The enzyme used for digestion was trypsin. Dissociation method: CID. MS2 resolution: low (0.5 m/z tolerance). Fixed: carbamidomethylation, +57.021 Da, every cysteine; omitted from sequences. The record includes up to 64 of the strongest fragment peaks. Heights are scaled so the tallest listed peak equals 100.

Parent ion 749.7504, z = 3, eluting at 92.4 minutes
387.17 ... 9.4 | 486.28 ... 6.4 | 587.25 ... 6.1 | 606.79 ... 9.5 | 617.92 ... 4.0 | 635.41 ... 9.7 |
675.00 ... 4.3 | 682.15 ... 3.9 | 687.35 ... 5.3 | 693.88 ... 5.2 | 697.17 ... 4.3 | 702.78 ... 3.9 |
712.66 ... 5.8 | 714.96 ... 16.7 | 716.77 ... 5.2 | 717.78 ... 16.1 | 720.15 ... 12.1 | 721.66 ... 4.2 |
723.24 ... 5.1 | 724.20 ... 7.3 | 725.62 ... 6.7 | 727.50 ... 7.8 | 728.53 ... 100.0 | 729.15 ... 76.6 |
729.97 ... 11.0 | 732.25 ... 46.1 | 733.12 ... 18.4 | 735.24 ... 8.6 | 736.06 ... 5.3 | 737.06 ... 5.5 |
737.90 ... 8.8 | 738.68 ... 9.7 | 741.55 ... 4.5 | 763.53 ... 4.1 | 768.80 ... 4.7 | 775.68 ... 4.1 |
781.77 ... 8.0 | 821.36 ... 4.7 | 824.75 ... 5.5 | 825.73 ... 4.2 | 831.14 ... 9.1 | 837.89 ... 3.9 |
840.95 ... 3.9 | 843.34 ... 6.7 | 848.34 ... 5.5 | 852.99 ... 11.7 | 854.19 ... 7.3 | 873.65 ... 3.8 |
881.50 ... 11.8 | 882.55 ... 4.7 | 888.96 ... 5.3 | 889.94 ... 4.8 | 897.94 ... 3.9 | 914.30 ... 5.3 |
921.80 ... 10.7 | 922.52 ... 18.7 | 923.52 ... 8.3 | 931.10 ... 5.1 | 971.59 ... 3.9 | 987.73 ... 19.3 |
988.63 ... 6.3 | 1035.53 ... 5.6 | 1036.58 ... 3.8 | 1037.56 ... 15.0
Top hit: unassigned
Neutral mass: 2246.229 Da